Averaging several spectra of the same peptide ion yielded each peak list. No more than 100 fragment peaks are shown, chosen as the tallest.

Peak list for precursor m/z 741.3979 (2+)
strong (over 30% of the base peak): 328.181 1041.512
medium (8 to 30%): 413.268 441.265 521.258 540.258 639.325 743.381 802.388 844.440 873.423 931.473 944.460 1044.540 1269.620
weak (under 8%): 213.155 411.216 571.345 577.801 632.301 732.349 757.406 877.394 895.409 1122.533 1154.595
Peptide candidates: {"LVDLPAAYVETYK": 0.99}
PTMs: none; Backbone bonds with an ion: 9 of 12
What each peak is: 1041.51 [y9], 328.18 [b3], 1269.62 [y11], 521.26 [y9^2], 944.46 [y8], 802.39 [y6], 873.42 [y7], 413.27 [a4], 441.27 [b4], 540.26 [y4], 639.33 [y5], 577.80 [y10^2], 1154.60 [y10], 411.22 [y3], 213.16 [b2]

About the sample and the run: Sample origin: Zea mays. Ion dissociation was performed by CID.